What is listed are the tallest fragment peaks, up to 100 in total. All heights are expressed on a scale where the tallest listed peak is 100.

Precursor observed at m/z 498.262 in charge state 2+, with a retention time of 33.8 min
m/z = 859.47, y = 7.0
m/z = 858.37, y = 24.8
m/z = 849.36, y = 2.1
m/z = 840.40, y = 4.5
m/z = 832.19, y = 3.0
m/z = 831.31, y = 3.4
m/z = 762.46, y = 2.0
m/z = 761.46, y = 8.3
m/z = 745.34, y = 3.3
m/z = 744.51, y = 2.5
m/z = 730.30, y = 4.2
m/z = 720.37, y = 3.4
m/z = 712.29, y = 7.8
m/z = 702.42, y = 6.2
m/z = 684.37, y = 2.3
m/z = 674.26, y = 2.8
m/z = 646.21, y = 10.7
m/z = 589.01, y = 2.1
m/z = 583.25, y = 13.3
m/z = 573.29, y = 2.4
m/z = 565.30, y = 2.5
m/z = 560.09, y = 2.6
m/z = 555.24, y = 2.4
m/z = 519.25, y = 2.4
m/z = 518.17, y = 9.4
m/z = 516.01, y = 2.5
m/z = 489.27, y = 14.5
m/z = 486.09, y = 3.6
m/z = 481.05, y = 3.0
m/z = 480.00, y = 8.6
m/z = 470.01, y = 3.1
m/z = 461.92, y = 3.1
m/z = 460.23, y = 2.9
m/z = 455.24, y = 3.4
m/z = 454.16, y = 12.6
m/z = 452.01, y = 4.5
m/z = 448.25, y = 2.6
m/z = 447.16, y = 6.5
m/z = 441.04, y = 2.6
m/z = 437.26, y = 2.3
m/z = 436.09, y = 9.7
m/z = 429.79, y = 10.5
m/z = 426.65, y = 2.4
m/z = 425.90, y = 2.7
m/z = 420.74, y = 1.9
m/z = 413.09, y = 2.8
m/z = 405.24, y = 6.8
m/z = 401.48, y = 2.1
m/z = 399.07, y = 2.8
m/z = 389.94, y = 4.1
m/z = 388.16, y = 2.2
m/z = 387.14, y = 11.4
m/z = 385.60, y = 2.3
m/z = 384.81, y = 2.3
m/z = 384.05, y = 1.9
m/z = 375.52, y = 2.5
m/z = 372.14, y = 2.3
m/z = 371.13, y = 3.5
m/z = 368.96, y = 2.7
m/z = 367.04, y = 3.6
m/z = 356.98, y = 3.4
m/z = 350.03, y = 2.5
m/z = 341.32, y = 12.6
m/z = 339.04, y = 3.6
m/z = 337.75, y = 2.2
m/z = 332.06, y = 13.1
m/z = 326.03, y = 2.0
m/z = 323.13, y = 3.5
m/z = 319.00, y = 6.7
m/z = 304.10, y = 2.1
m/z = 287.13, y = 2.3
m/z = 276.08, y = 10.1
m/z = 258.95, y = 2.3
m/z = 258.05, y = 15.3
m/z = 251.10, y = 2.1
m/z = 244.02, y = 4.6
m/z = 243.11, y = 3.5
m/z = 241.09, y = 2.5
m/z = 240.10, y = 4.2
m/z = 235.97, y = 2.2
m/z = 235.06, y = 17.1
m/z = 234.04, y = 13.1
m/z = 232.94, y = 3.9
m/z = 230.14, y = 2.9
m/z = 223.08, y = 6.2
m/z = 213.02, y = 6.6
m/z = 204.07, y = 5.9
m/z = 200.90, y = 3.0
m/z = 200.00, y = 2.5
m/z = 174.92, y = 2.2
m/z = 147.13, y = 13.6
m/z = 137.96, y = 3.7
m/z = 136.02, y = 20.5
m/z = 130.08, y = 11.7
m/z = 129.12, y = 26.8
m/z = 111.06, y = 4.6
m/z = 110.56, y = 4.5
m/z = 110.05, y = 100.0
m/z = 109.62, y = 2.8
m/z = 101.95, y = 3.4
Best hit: HPDKLEEK [99%]
Formula: C43H70N12O15
Calculated mass: 994.5084 Da
Matched intensity: 35%
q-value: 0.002
From protein: Maltose/maltodextrin-binding periplasmic protein (malE, P0AEX9)
Species: Escherichia coli
Residues whose order the peaks leave open: none
Peak labels: 147.13 -> y1 | 276.08 -> y2 | 405.24 -> y3 | 518.17 -> y4 | 646.21 -> y5 | 761.46 -> y6 | 858.37 -> y7 | 429.79 -> y7 2+ | 235.06 -> b2 | 350.03 -> b3 | 720.37 -> b6 | 849.36 -> b7 | 129.12 -> y1-H2O | 258.05 -> y2-H2O | 387.14 -> y3-H2O | 840.40 -> y7-H2O | 332.06 -> b3-H2O | 460.23 -> b4-H2O | 573.29 -> b5-H2O | 831.31 -> b7-H2O | 489.27 -> p-H2O 2+ | 519.25 -> y4 M+1 | 762.46 -> y6 M+1 | 859.47 -> y7 M+1

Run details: Organism: Arabidopsis thaliana. Sample conditions: material: inflorescence. Digested with trypsin. MS instrument: Orbitrap Fusion | fragmentation: HCD. The fragment scans are low resolution (about ±0.5 m/z).